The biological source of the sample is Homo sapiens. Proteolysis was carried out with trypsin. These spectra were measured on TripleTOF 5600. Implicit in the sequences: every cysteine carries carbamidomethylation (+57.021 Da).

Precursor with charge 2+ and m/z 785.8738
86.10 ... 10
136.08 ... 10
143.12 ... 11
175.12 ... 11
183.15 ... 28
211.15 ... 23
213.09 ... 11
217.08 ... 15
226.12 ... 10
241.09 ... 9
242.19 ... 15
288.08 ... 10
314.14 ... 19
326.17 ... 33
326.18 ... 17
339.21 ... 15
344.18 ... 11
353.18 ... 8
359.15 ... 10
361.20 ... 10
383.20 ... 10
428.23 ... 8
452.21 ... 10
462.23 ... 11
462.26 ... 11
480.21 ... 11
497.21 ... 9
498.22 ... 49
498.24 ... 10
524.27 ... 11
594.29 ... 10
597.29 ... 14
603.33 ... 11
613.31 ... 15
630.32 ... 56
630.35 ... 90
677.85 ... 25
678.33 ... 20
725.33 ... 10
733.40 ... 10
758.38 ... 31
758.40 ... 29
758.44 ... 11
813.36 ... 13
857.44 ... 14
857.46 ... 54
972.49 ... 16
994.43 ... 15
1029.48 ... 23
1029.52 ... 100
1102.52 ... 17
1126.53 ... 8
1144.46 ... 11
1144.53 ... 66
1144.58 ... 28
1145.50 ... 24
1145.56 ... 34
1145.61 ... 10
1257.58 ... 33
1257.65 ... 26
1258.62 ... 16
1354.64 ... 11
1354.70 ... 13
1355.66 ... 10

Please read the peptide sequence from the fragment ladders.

The neutral mass is 1569.733 Da for the 2+ precursor at m/z 785.8738.

y ions, from the C-terminus, starting at water plus a proton (19.018):
y1 175.12: +156.10 = R
y2 361.20: +186.08 = W
y ion 630.35: +269.15 = unidentified residues
y ion 758.40: +128.05 = Q
y ion 857.46: +99.06 = V
y ion 972.49: +115.03 = D
y ion 1029.52: +57.03 = G
y ion 1144.53: +115.01 = D
From the last y ion up to MH+: 426.21 = unidentified residues

Stepping through the b ions from the N-terminus, beginning from a proton (1.007):
b2 217.08: +216.07 = maybe D + T, or E + S; order not shown
b3 314.14: +97.06 = P
b ion 813.36: +499.22 = unidentified residues

Across the two ladders, b 314.14 to the complement of y 1144.53: 113.08 = L/I

These singly charged ions give only part of the sequence: <gap 216.07>PLDGDVQ<gap 269.15>WR. L is written for L/I.

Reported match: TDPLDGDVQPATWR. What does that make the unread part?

TD accounts for the 216.07 gap (calc. 216.075).
PAT accounts for the 269.15 gap (calc. 269.138).
Peptide mass: 1569.742 Da (calculated).

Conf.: 0.99
Fragment annotation: {"175.12": "y1", "217.08": "b2", "314.14": "b3", "326.17": "int(DPL)", "344.18": "y2-NH3", "361.20": "y2", "498.22": "int(PLDGD)", "597.29": "int(PLDGDV)", "613.31": "y5-NH3", "630.35": "y5", "677.85": "y12^2+", "758.40": "y6", "813.36": "b8", "857.46": "y7", "972.49": "y8", "1029.52": "y9", "1126.53": "y10-H2O", "1144.53": "y10"}